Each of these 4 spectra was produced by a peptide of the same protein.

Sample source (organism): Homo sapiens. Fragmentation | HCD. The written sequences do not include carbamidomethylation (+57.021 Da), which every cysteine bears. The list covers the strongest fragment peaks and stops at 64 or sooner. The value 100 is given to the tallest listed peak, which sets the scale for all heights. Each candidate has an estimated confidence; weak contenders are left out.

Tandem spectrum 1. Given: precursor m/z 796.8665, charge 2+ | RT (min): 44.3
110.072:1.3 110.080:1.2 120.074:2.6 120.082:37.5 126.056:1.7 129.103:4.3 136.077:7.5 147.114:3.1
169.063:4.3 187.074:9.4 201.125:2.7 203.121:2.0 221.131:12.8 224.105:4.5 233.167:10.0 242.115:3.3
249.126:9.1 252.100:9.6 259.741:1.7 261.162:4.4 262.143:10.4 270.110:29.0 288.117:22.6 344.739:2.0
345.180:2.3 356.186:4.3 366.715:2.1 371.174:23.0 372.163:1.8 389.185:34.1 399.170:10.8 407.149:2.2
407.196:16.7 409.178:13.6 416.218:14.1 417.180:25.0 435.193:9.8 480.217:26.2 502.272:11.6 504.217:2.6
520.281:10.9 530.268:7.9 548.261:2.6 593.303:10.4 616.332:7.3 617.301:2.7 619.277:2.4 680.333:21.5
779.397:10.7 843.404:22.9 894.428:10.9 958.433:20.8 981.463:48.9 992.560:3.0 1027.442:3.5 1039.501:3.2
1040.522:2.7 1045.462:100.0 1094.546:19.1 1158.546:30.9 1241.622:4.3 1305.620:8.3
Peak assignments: y1 +K = 147.114, y2 +D = 262.143, y3 +M[Oxidation] = 409.178, y4 +A = 480.217, y5 +I = 593.303, y6 +S = 680.333, y7 +Y = 843.404, y8 +D = 958.433, y9 +S = 1045.462, y10 +I = 1158.546, y11 +F = 1305.620, b2 +EG = 187.074, b3 +T = 288.117, b4 +F = 435.193, y1-H2O = 129.103, y3-CH4SO = 345.180, y4-CH4SO = 416.218, y7-CH4SO = 779.397, y8-CH4SO = 894.428, y9-CH4SO = 981.463, y9-H2O = 1027.442, y10-CH4SO = 1094.546, y11-CH4SO = 1241.622, b2-H2O = 169.063, b3-H2O = 270.110, b4-H2O = 417.180, b5-H2O = 530.268, b6-H2O = 617.301, a4 = 407.196, int(IS) = 201.125, int(TF-CO) = 221.131, int(FI-CO) = 233.167, int(TF) = 249.126, int(FI) = 261.162, imm(F) = 120.082, imm(Y) = 136.077
Peptide: EGTFISDYSIAM[Oxidation]DK
Est. probability: 99%

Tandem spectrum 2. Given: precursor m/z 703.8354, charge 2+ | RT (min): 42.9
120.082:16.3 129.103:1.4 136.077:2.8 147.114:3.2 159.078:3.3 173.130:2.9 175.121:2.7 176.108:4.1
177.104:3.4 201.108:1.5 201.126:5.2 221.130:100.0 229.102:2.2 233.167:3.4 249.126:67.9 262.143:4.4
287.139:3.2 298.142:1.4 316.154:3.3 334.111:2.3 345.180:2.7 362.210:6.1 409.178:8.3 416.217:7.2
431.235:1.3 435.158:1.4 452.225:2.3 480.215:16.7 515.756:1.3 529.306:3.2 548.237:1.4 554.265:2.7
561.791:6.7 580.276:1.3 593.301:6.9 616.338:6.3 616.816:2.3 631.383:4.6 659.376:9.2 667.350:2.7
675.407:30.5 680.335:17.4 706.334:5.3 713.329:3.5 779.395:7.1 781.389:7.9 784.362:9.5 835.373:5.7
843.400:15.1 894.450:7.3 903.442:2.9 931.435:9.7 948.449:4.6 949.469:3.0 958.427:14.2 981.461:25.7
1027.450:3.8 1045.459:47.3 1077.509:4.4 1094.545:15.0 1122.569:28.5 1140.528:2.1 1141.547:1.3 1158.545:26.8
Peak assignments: y1 +K = 147.114, y2 +D = 262.143, y3 +M[Oxidation] = 409.178, y4 +A = 480.215, y5 +I = 593.301, y6 +S = 680.335, y7 +Y = 843.400, y8 +D = 958.427, y9 +S = 1045.459, y10 +I = 1158.545, b2 +TF = 249.126, b3 +I = 362.210, y1-H2O = 129.103, y3-CH4SO = 345.180, y4-CH4SO = 416.217, y5-CH4SO = 529.306, y6-CH4SO = 616.338, y7-CH4SO = 779.395, y9-CH4SO = 981.461, y9-H2O = 1027.450, y10-CH4SO = 1094.545, y10-H2O = 1140.528, b4-H2O = 431.235, a2 = 221.130, int(IS-CO) = 173.130, int(IS) = 201.126, int(ISD-H2O) = 298.142, int(ISD) = 316.154, int(AM[Oxidation]D) = 334.111, imm(F) = 120.082, imm(Y) = 136.077
Peptide: TFISDYSIAM[Oxidation]DK
Est. probability: 99%

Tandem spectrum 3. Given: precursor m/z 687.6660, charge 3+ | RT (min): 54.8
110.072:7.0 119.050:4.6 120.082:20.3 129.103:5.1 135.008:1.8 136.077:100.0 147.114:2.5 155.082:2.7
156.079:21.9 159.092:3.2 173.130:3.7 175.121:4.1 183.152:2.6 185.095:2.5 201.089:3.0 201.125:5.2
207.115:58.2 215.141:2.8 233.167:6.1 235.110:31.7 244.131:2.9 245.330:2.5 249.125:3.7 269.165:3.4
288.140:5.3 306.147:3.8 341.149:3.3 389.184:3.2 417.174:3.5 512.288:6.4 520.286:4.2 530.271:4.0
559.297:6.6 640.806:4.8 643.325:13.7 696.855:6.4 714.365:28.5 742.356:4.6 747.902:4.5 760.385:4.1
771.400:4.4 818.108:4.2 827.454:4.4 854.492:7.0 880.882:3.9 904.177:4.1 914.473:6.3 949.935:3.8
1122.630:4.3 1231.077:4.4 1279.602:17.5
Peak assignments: y1 +H = 156.079, y2 +I = 269.165, y4 +DK = 512.288, y5 +M = 643.325, y6 +A = 714.365, y7 +I = 827.454, y8 +S = 914.473, y11 +SDY = 1279.602, y12²⁺ +I = 696.855, b2 +YA = 235.110, y9-H2O²⁺ = 530.271, a2 = 207.115, int(IS-CO) = 173.130, int(AE) = 201.089, int(IS) = 201.125, int(DK) = 244.131, int(TF) = 249.125, int(GTF-H2O) = 288.140, int(GTF) = 306.147, imm(H) = 110.072, imm(F) = 120.082, imm(Y) = 136.077
Peptide: YAEGTFISDYSIAMDKIH
Est. probability: 99%

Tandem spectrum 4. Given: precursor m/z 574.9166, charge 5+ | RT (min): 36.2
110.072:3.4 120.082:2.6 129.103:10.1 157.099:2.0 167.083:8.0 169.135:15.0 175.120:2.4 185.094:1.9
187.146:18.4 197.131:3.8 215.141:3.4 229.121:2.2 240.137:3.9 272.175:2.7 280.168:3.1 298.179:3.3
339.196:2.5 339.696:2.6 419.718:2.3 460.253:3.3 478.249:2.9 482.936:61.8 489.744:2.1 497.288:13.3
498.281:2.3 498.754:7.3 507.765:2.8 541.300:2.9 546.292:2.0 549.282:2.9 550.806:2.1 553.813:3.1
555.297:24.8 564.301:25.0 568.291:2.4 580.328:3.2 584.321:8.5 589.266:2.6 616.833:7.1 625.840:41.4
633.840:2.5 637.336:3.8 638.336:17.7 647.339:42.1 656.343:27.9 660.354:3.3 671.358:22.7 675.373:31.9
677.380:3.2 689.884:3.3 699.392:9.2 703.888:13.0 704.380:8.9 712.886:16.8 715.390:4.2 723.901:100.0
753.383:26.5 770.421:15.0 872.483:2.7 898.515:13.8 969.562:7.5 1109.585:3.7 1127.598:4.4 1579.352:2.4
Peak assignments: y1 +R = 175.120, y2 +P = 272.175, y4 +PQ = 497.288, y5 +S = 584.321, y6 +S = 671.358, y7 +V = 770.421, y8 +K = 898.515, y9 +A = 969.562, y10²⁺ +H = 553.813, y12²⁺ +GS = 625.840, y13²⁺ +V = 675.373, y14²⁺ +P = 723.901, y14³⁺ = 482.936, y17²⁺ +PSL = 872.483, b9²⁺ = 507.765, b10 +L = 1127.598, b10²⁺ = 564.301, b12²⁺ +PS = 656.343, b13²⁺ +L = 712.886, y12-H2O²⁺ = 616.833, y14-NH3²⁺ = 715.390, b2-H2O = 240.137, b7-H2O²⁺ = 419.718, b9-H2O²⁺ = 498.754, b10-H2O = 1109.585, b10-H2O²⁺ = 555.297, b12-H2O²⁺ = 647.339, b13-H2O²⁺ = 703.888, b13-NH3²⁺ = 704.380, int(VG-CO) = 129.103, int(VG) = 157.099, int(PS-H2O) = 167.083, int(PV-CO) = 169.135, int(PS) = 185.094, int(PV) = 197.131, int(LPS-H2O) = 280.168, int(LPS) = 298.179, int(PVGSHA) = 549.282, imm(H) = 110.072, imm(F) = 120.082
Peptide: EKKEGHFSALPSLPVGSHAKVSSPQPR
Est. probability: 99%

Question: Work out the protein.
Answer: Gastric inhibitory polypeptide (GIP, P09681).

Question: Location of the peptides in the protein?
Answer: EKKEGHFSALPSLPVGSHAKVSSPQPR (22-48), YAEGTFISDYSIAMDKIH (52-69), EGTFISDYSIAMDK (54-67), TFISDYSIAMDK (56-67).

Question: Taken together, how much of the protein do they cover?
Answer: That is 45 of 153 residues, so 29%.